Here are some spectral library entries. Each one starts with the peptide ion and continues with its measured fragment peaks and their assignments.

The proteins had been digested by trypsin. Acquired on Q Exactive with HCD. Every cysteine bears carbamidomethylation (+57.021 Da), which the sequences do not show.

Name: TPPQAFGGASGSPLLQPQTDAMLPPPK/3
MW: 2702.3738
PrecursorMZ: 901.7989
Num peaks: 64
101.071 7 Q immonium
132.729 3
171.113 3 y3++
183.149 15 PL-CO internal
195.113 4 PP internal
198.124 3 PQ-CO internal
199.108 3 b2
211.145 14 PL internal
214.083 3
226.119 14 PQ internal
242.150 6 LQ internal
244.166 10 y2
324.229 7 PLL internal
327.168 6 PQT internal
341.218 20 y3
394.208 4 PPQA internal
424.218 3 b4
438.272 100 y4
442.193 8 PQTD internal
452.288 10 PLLQ internal
477.231 4
495.255 4 b5
513.231 7 PQTDA internal
520.746 14
529.751 7
541.279 5 PPQAF internal
551.357 7 y5
569.270 7
578.280 5
588.806 4 y11-H2O++
589.302 4 y11-NH3++
597.815 31 y11++
634.819 4
642.324 8 b6
644.270 5 PQTDAM internal
652.840 6 y12-H2O++
726.353 4
729.359 3
739.342 5 b8-NH3
753.429 5 y7
757.358 14
809.394 3 b9-H2O
827.407 10 b9
854.403 5
868.454 7 y8
914.437 3 b10
957.445 3
969.509 14 y9
971.461 5 b11
1022.455 3
1039.499 3
1040.485 28 b12-H2O
1058.492 29 b12
1097.577 5 y10
1194.621 78 y11
1250.616 4 b14-H2O
1268.629 21 b14
1305.652 8 y12-NH3
1322.682 8 y12
1363.695 3 b15-H2O
1381.716 8 b15
1491.745 4
1492.777 5
1509.767 11 b16
Conf.: 98%

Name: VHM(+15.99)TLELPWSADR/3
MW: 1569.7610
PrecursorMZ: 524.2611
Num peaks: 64
101.072 8
102.056 11 E immonium
104.053 7 M immonium
110.072 26 H immonium
120.081 32
125.072 10
129.103 25
130.087 19
136.076 22
143.118 88
144.082 8
147.113 36
156.078 12
159.092 11 W immonium
167.155 62
171.113 54
173.129 14
175.119 33 y1
183.114 9
195.150 44
197.128 12
200.103 29
201.124 13
203.121 11
223.144 45
237.138 11 b2
242.151 16
244.167 12
256.146 16
260.198 17
284.141 16
299.701 13
301.500 11
366.178 59 y6++
384.172 13 b3
386.184 8
419.266 8
419.738 14
448.216 62 y4
464.288 18
485.219 12 b4
501.345 10
517.263 41
579.314 31
580.306 12
598.301 15 b5
598.396 8
628.302 11
630.346 19
634.295 57 y5
655.421 10
663.347 12 b6-CH4SO
678.384 52
699.349 13 a6
727.346 53 b6
731.349 88 y6
770.439 8
789.415 25
806.444 24
816.408 8
826.468 100
840.434 19 b7
842.434 8
877.478 55
Conf.: 99%